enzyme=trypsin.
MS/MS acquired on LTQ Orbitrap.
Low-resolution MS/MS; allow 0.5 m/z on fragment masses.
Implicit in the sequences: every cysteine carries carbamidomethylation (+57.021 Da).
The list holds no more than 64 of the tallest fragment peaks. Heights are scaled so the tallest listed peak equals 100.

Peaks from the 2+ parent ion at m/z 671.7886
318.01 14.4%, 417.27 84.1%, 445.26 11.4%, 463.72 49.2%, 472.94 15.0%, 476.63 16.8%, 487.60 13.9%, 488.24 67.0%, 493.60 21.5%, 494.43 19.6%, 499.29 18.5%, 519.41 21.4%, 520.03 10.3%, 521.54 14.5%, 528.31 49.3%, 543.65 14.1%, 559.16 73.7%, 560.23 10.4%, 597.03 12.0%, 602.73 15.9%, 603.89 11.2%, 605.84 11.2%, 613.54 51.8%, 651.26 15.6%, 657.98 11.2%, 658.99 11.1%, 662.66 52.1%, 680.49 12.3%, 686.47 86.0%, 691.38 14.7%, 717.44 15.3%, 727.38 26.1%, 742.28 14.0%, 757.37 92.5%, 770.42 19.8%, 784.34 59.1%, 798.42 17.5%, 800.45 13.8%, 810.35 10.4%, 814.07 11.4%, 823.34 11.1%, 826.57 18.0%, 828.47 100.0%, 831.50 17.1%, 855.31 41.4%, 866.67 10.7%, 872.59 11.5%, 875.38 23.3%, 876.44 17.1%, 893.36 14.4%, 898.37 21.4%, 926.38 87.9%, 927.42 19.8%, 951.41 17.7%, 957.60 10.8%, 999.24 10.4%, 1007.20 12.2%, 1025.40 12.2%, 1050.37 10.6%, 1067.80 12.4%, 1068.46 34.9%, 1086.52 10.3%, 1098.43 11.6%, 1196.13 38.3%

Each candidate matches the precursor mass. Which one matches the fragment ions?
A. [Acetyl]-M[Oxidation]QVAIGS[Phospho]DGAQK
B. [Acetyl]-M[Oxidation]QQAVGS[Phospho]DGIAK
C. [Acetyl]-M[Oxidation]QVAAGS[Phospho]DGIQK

C - [Acetyl]-M[Oxidation]QVAAGS[Phospho]DGIQK.

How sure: near certain, 99%
Peak annotations:
* 828.47 = y(9)-H3PO4
* 757.37 = y(8)-H3PO4
* 926.38 = y(9)
* 686.47 = y(7)-H3PO4
* 417.27 = b(3)
* 559.16 = b(5)
* 488.24 = b(4)
* 784.34 = y(7)
* 662.66 = precursor-H2O²⁺
* 528.31 = y(11)-H3PO4²⁺
* 463.72 = y(9)²⁺
* 855.31 = y(8)
* 1068.46 = b(10)
* 727.38 = y(6)
* 898.37 = b(8)
* 318.01 = b(2)
* 800.45 = b(8)-H3PO4
* 1025.40 = y(10)
* 1098.43 = b(11)-H3PO4
* 445.26 = y(4)
* 1050.37 = b(10)-H2O